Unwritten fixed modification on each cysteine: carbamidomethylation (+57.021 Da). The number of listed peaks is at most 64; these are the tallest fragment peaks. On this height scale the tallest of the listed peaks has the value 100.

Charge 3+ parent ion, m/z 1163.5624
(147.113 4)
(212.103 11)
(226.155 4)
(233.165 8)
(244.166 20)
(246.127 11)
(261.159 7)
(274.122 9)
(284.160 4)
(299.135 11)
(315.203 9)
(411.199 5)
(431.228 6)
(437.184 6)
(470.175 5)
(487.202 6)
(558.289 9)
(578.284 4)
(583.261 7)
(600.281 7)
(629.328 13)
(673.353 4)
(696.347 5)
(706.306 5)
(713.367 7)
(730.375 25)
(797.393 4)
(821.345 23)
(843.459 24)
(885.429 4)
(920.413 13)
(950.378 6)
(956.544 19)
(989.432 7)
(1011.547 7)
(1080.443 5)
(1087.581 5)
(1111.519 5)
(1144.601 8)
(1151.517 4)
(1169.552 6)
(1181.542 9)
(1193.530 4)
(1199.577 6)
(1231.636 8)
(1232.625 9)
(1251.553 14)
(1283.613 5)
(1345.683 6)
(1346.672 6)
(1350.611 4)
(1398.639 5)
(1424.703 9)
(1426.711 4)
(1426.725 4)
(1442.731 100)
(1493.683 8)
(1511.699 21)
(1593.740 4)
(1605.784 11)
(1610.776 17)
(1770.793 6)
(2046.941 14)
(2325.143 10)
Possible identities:
#1 IFTSLEPEHDLNDVCLYPNSGMLLTANEAPK - 0.99
Mods: only the fixed ones | Molecular formula: C153H238N38O51S2 | Mass error: +0.4 ppm | Intensity explained: 66% | Bonds covered: 19 of 30 | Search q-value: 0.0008 | Source protein: Nucleolar protein 10 (Nol10, G3HB02) | Position in protein: 305-335 | Order taken from the database: I1-F2, T3-D10, L11-D13, N27-E28
Identified fragments: y1 (147.113); internal PN (212.103); y2-H2O (226.155); a2 (233.165); y2 (244.166); internal CL-CO (246.127); b2 (261.159); internal CL (274.122); internal PNS (299.135); y3 (315.203); b4-H2O (431.228); internal CLY (437.184); y5 (558.289); internal PNSGML (600.281); y6 (629.328); y7 (730.375); y8 (843.459); y9 (956.544); y10 (1087.581); y11 (1144.601); b10 (1169.552); y12 (1231.636); y13 (1345.683); y14 (1442.731); b13-H2O (1493.683); b13 (1511.699); b14-NH3 (1593.740); y15 (1605.784); b14 (1610.776); b15 (1770.793); b17 (2046.941)

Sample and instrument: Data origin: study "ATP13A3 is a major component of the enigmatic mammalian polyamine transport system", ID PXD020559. Sample: Cricetulus griseus. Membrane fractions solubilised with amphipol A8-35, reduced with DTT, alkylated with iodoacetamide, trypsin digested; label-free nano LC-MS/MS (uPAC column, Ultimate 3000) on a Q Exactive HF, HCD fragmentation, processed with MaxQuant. Sample conditions: strain: CHO cells; material: cells; extract: membrane fraction. Protease used: trypsin. Run on Q Exactive HF. Note that fragments of known charge are reported as if singly charged.